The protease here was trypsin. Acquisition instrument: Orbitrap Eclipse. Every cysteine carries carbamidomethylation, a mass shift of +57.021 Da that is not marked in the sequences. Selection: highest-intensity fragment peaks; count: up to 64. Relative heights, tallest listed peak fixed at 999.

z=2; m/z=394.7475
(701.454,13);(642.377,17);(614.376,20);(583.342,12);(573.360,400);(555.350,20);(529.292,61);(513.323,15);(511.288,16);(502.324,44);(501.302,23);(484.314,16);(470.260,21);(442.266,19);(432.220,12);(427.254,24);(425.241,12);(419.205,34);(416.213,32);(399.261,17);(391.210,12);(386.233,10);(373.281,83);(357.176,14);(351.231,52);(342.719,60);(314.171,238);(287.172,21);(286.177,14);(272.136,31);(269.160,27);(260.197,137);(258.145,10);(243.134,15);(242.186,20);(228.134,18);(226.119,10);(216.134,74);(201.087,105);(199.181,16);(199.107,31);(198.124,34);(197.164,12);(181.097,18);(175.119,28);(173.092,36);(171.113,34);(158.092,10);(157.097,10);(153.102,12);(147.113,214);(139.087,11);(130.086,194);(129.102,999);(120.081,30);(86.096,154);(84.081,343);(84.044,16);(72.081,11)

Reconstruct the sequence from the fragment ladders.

Precursor m/z 394.7475 at 2+ works out to 787.480 Da neutral mass.

In the y series, reading runs from the C-terminus and begins at water plus a proton (19.018):
y1 147.113: +128.095 = K
y2 260.197: +113.084 = L/I
y3 373.281: +113.084 = L/I
y4 502.324: +129.043 = E
y5 573.360: +71.036 = A
y6 701.454: +128.094 = K
Subtract the last y ion from the whole peptide (MH+): 87.03 = S

Start at 1.007 (a proton) and follow the b series from the N-terminus:
b2 216.134: +215.127 = a gap that may be K + S (this step gives no order)
b3 287.172: +71.038 = A
b4 416.213: +129.041 = E
b6 642.377: +226.164 = maybe L/I + L/I
From the last b ion to the whole peptide (MH+ - H2O): 128.10 = K

Sequence matched: SKAELLK (theoretical mass 787.480 Da). Caveat: nothing in these steps tells L from I.

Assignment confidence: 99%
Labelled peaks:
* 84.044 = immonium E-H2O
* 84.081 = immonium K-NH3
* 86.096 = immonium L/I
* 129.102 = y(1)-H2O
* 130.086 = y(1)-NH3
* 147.113 = y(1)
* 173.092 = internal AE-CO
* 198.124 = b(2)-H2O
* 199.107 = b(2)-NH3
* 201.087 = internal AE
* 216.134 = b(2)
* 242.186 = y(2)-H2O
* 243.134 = internal EL
* 260.197 = y(2)
* 269.160 = b(3)-H2O
* 287.172 = b(3)
* 314.171 = internal AEL
* 342.719 = y(6)-NH3++
* 351.231 = y(6)++
* 373.281 = y(3)
* 386.233 = precursor-NH3++
* 416.213 = b(4)
* 427.254 = internal AELL
* 442.266 = internal KAEL
* 484.314 = y(4)-H2O
* 502.324 = y(4)
* 511.288 = b(5)-H2O
* 555.350 = y(5)-H2O
* 573.360 = y(5)
* 642.377 = b(6)
* 701.454 = y(6)